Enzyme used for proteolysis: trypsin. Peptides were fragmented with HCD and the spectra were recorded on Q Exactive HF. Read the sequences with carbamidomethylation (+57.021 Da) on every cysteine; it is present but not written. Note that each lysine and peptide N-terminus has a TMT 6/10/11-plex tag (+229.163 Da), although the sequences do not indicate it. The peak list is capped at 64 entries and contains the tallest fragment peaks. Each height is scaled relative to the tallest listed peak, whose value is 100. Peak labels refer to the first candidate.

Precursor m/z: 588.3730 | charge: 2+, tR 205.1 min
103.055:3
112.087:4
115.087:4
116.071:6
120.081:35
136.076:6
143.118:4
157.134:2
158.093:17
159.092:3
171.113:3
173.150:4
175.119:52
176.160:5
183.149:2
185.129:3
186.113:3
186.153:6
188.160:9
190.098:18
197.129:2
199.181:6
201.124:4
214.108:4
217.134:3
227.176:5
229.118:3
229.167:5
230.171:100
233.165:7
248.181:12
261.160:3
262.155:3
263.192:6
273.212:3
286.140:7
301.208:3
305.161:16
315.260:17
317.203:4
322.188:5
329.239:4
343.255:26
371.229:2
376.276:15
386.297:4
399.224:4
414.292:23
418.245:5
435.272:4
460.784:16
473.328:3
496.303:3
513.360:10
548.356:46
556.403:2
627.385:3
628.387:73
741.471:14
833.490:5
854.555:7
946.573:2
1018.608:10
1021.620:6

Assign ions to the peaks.
112.087 -> immonium R-NH3, 120.081 -> immonium F, 143.118 -> internal AV-CO, 158.093 -> y1-NH3, 171.113 -> internal AV, 175.119 -> y1, 199.181 -> internal IL-CO, 201.124 -> internal DI-CO, 227.176 -> internal IL, 229.118 -> internal DI, 230.171 -> intact tag, 233.165 -> internal LF-CO, 261.160 -> internal LF, 286.140 -> internal AVD, 305.161 -> y2-NH3, 315.260 -> a1, 322.188 -> y2, 343.255 -> b1, 386.297 -> a2, 399.224 -> internal AVDI, 414.292 -> b2, 418.245 -> y3-NH3, 435.272 -> y3, 513.360 -> b3, 548.356 -> y4, 628.387 -> b4, 741.471 -> b5, 833.490 -> y7, 854.555 -> b6

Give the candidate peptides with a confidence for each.
LAVDILFR - 99%

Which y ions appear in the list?
y1, y2, y3, y4 and y7.